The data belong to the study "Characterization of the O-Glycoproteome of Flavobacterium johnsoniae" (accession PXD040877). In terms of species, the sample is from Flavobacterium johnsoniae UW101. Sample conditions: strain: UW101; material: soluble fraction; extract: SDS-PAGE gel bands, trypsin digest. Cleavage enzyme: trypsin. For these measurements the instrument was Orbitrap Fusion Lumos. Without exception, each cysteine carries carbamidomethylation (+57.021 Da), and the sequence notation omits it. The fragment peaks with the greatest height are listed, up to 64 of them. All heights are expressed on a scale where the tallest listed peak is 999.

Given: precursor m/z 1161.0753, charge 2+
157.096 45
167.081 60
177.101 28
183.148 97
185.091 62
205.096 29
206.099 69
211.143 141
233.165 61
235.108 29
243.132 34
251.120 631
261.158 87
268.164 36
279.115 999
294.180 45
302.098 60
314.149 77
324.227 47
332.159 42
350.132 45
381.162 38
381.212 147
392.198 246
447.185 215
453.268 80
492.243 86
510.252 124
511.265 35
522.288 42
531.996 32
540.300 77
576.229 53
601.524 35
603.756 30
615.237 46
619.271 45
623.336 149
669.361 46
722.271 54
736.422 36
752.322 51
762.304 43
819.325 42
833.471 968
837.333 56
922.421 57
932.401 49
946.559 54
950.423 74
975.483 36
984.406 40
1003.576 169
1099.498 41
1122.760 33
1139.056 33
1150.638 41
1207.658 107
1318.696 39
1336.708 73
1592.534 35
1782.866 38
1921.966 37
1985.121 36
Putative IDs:
- MFIFPSFDEGFGIPIIESFK (99%)
Molecular formula: C114H161N21O29S; Monoisotopic mass: 2320.1490 Da; Precursor mass error: -5.6 ppm; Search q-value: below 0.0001; Species: Flavobacterium johnsoniae; Measured neutral mass: 2320.136 Da; Order taken from the database: M1-F2, F4-D8, F19-K20
Annotated peaks: y2 at 294.180, y3 at 381.212, y4 at 510.252, y5 at 623.336, y6 at 736.422, y7 at 833.471, y8 at 946.559, y9 at 1003.576, y10 at 1150.638, y11 at 1207.658, y12 at 1336.708, b2 at 279.115, b3 at 392.198, y4-H2O at 492.243, y12-H2O at 1318.696, a2 at 251.120, int(PS-CO) at 157.096, int(PS-H2O) at 167.081, int(GF-CO) at 177.101, int(IP-CO) at 183.148, int(PS) at 185.091, int(GF) at 205.096, int(IP) at 211.143, int(FI-CO) at 233.165, int(SF) at 235.108, int(IE) at 243.132, int(FI) at 261.158, int(GIP) at 268.164, int(DEG) at 302.098, int(FPS-H2O) at 314.149, int(IPI) at 324.227, int(FPS) at 332.159, int(SFD) at 350.132, int(PSFD) at 447.185, int(PIIE) at 453.268, int(PIIES) at 540.300, int(PSFDE) at 576.229